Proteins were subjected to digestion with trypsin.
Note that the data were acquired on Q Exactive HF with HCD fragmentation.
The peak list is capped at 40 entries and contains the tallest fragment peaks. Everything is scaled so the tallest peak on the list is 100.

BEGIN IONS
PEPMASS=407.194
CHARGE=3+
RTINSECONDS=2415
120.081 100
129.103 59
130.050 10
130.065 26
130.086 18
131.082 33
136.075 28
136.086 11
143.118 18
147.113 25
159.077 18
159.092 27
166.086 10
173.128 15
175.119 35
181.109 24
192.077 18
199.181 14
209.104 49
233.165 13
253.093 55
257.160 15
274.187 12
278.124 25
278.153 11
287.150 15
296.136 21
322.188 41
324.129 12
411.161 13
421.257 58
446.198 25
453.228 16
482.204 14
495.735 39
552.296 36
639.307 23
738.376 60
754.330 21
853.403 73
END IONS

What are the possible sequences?
ASAHDWMFRV
Posterior probability: 0.99

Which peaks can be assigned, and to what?
y2 274.187 | y3 421.257 | y4 552.296 | y5 738.376 | y6 853.403 | y7++ 495.735 | b2 159.077 | b5 482.204 | y2-NH3 257.160 | a2 131.082 | int. AH-CO 181.109 | int. AH 209.104 | int. HD 253.093 | int. SAH-H2O 278.124 | int. SAH 296.136 | int. AHD 324.129 | int. SAHD 411.161 | immonium F 120.081 | immonium W 159.092